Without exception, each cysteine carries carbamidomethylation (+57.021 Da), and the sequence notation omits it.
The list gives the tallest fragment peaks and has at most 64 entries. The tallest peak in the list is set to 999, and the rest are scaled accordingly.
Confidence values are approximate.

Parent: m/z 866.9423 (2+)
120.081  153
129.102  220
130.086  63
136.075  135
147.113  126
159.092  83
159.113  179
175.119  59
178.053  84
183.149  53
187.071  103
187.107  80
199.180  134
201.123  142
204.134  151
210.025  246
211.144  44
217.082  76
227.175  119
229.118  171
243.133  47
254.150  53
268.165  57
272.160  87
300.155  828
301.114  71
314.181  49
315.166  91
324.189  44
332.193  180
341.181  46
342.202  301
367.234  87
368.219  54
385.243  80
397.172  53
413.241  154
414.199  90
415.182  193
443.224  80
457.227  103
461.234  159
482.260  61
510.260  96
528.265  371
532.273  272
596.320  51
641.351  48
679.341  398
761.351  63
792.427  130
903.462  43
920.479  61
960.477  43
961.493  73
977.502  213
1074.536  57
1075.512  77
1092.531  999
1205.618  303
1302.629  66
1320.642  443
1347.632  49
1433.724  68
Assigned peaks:
y1 +K	147.113
y2 +G	204.134
y3 +Q	332.193
y4 +E	461.234
y5 +A	532.273
y6 +F	679.341
y7 +I	792.427
y8 +Q	920.479
y9 +G	977.502
y10 +N[Deamidated]	1092.531
y11 +I	1205.618
y12 +D	1320.642
y13 +L	1433.724
b2 +AD	187.071
b3 +L	300.155
b4 +L	413.241
b5 +D	528.265
b6 +I	641.351
y1-H2O	129.102
y1-NH3	130.086
y2-NH3	187.107
y3-H2O	314.181
y3-NH3	315.166
y4-H2O	443.224
y8-NH3	903.462
y9-NH3	960.477
y10-NH3	1075.512
y12-H2O	1302.629
b5-H2O	510.260
a3	272.160
a4	385.243
internal LL-CO	199.180
internal DL-CO	201.123
internal LL	227.175
internal DL	229.118
internal N[Deamidated]GQ	301.114
internal DLL	342.202
internal IN[Deamidated]GQ	414.199
internal DLLD	457.227
imm(F)	120.081
Candidates:
- ADLLDIN[Deamidated]GQIFAEQGK (prob. 0.99)
Elemental formula: C76H121N19O27
Error: +1.2 ppm
Cleavages seen: 14 of 15
Order not fixed by the main ion series: A1-D2

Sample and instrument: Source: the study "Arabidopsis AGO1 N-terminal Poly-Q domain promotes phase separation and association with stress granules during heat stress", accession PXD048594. The sample is from Arabidopsis thaliana. GFP-trap magnetic IP from ground seedlings, on-bead trypsin digestion, nanoLC-MS/MS on Q Exactive Plus with EASY-nanoLC 1000; Mascot and Proline spectral counts. Sample conditions: material: seedlings, GFP immunoprecipitate. For digestion, trypsin was used. The peptides were measured on Q Exactive Plus.